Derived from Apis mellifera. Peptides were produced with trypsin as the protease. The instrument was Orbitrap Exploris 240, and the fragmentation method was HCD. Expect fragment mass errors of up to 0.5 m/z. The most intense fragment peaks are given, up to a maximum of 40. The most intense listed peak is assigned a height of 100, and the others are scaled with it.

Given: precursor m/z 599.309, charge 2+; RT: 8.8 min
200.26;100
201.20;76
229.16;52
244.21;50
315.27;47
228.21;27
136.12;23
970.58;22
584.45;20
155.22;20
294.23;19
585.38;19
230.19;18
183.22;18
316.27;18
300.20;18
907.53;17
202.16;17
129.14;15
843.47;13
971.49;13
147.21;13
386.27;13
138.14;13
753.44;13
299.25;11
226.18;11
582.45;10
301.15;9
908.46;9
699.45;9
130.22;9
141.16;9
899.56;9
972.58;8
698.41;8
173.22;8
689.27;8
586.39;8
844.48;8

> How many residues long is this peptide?
Its length is 12 residues.

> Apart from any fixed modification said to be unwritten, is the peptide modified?
None to report.

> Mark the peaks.
129.14 y1-H2O
147.21 y1
200.26 y2-H2O
229.16 b2
300.20 b3
315.27 y3
386.27 y4
584.45 y6
698.41 y7

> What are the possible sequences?
VEAAENPTAPAK
Assignment confidence: secure, 99%

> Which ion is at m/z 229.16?
m/z 229.16 is labelled b2, which refers to the first 2 residues (VE), charge 1+.

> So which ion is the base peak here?
The peak at m/z 200.26 is the ion y2-H2O, which here means the last 2 residues (AK), charge 1+ after loss of water.